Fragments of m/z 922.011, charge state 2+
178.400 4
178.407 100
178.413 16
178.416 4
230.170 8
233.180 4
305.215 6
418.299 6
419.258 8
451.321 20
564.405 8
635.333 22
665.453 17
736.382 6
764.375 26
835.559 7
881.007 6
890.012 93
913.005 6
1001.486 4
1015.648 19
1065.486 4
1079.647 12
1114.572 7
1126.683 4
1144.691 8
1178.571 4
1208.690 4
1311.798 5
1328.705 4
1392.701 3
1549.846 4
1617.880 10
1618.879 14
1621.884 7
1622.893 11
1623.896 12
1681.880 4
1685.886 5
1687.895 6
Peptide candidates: {"[TMTpro]-NTDEPM[Oxidation]GITLK[TMTpro]": "99%"}
Modified residues: a TMTpro tag on the N-terminus, oxidation on M6 and a TMTpro tag on K11
Formula: C67[13C]14H137N15[15N]4O26S
Explained intensity: 56%
Cleavages seen: 8 of 10
Source protein: Peripheral plasma membrane protein CASK (CASK, O14936)
Residues: 496-506
Observed mass: 1842.007 Da
Order not fixed by the main ion series: T2-D3, P5-M6
Marked peaks: 890.01: precursor-64^2; 764.38: b4; 635.33: b3; 451.32: y1; 1015.65: y7-64; 665.45: y3; 1079.65: y7; 564.41: y2; 419.26: b1; 1144.69: y8-64; 1114.57: b8-64; 835.56: y5; 736.38: a4; 305.22: intact tag; 913.01: precursor-18^2; 1178.57: b8; 1208.69: y8; 1328.71: b10-64; 1065.49: b7; 1001.49: b7-64; 1392.70: b10

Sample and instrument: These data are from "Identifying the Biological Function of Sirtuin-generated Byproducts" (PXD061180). organism=Homo sapiens. Recorded for this sample: strain: HCT116; material: cell lysate; extract: soluble fraction after 48-58 °C heat gradient; multiplexed treatments: water control, O-acetyl-ADP-ribose, ADP-ribose, nicotinamide, NAD, AMP (1 mM each). Protein cleavage by trypsin. Spectra were recorded on Orbitrap Fusion Lumos using HCD fragmentation.